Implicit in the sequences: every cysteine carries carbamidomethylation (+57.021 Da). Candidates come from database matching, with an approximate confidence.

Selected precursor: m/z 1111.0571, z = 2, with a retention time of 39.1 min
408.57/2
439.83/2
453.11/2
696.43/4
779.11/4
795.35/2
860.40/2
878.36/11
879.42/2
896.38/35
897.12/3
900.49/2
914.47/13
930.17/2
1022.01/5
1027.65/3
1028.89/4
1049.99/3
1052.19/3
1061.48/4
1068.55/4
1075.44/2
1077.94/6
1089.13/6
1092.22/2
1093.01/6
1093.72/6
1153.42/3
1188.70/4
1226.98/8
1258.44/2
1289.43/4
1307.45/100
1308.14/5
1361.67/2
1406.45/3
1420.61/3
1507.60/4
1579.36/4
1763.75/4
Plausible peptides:
1. EGSALGQATVPGPPEEEQPVTK, probability 60%
Observed mass: 2220.100 Da
Fragment annotation:
896.38: b10-H2O
914.47: b10
1068.55: b12
1153.42: y10
1289.43: y12-H2O
1307.45: y12
1406.45: y13
1507.60: y14
1763.75: y17

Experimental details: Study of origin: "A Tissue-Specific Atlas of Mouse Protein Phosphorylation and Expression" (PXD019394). The sample under study is from Mus musculus. The digestion used trypsin. The instrument in this experiment was LTQ Orbitrap; ions were fragmented by CID. Fragment m/z values are accurate only to about 0.5.